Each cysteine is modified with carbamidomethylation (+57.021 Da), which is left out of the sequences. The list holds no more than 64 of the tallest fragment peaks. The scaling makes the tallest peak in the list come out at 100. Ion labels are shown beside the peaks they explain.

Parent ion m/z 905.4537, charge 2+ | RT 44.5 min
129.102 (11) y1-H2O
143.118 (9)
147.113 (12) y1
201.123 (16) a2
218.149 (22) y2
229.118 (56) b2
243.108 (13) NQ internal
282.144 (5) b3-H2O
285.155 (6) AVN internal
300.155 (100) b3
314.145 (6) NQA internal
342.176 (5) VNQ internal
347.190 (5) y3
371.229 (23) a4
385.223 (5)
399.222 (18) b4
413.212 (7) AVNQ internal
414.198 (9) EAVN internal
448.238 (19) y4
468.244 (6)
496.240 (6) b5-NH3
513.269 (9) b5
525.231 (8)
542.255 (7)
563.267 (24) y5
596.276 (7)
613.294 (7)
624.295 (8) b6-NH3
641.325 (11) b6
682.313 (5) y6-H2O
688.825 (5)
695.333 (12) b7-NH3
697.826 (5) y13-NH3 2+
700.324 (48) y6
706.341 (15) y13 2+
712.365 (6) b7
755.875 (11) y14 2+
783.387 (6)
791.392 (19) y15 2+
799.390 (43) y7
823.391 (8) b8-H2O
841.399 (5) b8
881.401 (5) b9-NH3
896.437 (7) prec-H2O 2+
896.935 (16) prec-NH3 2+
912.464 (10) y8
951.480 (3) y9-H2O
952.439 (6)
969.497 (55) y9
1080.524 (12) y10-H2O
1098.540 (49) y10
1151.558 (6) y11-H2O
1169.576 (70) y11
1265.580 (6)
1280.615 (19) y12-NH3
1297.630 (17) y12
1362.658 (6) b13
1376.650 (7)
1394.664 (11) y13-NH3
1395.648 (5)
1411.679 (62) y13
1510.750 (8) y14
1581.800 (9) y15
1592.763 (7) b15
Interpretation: VEAVNQAEGIVHDTEAK
Probability correct: 99%
Other contenders: none
Modifications: none
Molecular formula: C76H124N22O29
Cleavages seen: 15 of 16
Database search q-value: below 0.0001
Species: Nasonia vitripennis
Stretches of unproven order: V1-E2

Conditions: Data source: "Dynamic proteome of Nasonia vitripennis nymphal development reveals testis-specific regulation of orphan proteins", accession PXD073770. Organism(s): Nasonia vitripennis. Cleaved with trypsin. Measured on Q Exactive HF.